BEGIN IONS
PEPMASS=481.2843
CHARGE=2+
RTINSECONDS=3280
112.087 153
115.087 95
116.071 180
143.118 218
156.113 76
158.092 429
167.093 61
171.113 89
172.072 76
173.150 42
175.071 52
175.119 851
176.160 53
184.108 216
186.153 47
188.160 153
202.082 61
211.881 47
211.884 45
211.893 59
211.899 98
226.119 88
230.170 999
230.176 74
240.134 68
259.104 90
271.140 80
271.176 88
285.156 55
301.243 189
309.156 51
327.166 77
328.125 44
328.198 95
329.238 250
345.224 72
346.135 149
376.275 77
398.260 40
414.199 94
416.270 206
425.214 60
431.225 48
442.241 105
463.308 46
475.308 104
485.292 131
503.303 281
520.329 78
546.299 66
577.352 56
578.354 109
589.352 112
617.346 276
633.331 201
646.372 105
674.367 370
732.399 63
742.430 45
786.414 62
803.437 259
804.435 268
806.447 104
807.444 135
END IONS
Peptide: [+229.1629]-VSSNGLR
Probability correct: 0.99
Mods: a TMT 6/10/11-plex tag on the N-terminus
Calculated mass: 960.5555 Da
Matched intensity: 65%
Cleavages seen: 6 of 6
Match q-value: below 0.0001
Taxon: Drosophila melanogaster
Residues the ladder does not order: none
Assignments:
175.119 y1
345.224 y3
546.299 y5
633.331 y6
329.238 b1
416.270 b2
503.303 b3
617.346 b4
674.367 b5
158.092 y1-NH3
271.176 y2-NH3
328.198 y3-NH3
442.241 y4-NH3
398.260 b2-H2O
485.292 b3-H2O
301.243 a1
475.308 a3
589.352 a4
646.372 a5
143.118 int. GL-CO
171.113 int. GL
172.072 int. NG
175.071 int. SS
202.082 int. SN
259.104 int. SNG
285.156 int. NGL
346.135 int. SSNG
112.087 Imm-R-NH3
230.170 tag ion

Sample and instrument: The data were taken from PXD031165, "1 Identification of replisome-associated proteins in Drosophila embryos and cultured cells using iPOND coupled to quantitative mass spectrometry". The sample originates from Drosophila melanogaster. Experimental condition: material: whole embryos; time: 3-5 h after egg laying (post-MZT); extract: iPOND streptavidin pull-down of EdU-labelled nascent chromatin; multiplexed conditions: EdU pulse and thymidine chase replicates. Proteolysis was carried out with trypsin. How were the ions fragmented? By HCD.